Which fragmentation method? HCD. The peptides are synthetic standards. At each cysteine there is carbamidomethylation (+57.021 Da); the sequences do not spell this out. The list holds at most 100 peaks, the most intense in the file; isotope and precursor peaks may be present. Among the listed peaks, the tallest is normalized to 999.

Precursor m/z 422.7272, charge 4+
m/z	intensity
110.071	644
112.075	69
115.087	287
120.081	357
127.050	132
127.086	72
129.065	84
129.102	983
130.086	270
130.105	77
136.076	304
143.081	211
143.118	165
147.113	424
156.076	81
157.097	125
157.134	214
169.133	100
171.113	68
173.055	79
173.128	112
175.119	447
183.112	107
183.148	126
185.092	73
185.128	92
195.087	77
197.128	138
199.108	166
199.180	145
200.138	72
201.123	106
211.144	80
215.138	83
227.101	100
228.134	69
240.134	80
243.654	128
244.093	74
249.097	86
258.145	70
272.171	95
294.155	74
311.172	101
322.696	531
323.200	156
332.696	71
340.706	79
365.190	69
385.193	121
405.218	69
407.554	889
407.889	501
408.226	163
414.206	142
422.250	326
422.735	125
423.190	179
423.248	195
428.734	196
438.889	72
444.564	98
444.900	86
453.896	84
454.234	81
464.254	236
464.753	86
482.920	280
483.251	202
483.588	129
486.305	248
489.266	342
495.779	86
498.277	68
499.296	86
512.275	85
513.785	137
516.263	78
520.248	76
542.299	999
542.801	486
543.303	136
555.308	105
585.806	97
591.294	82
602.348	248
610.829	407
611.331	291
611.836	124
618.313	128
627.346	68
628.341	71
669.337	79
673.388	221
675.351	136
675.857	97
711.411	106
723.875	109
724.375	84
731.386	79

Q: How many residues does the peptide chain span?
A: Residue count: 16.

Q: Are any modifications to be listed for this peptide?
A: No, none to report.

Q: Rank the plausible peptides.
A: AAVPEHGVAPDAERLR
Certainty: confident

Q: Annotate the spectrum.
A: 110.07 (Imm-H); 115.09 (a2); 143.08 (b2); 175.12 (y1); 228.13 (GVA internal); 294.16 (HGV internal); 322.70 (y5(2+)); 323.20 (y5(2+) iso1); 365.19 (HGVA internal); 407.55 (y11(3+)); 407.89 (y11(3+) iso1); 408.23 (y11(3+) iso2); 428.73 (y7(2+)); 464.25 (y8(2+)); 464.75 (y8(2+) iso1); 482.92 (y13(3+)); 483.25 (y13(3+) iso1); 483.59 (y13(3+) iso2); 513.79 (y9(2+)); 520.25 (PEHGV internal); 542.30 (y10(2+)); 542.80 (y10(2+) iso1); 543.30 (y10(2+) iso2); 610.83 (y11(2+)); 611.33 (y11(2+) iso1); 611.84 (y11(2+) iso2); 675.35 (y12(2+)); 675.86 (y12(2+) iso1); 723.88 (y13(2+)); 724.38 (y13(2+) iso1)

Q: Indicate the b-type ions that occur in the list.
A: b2.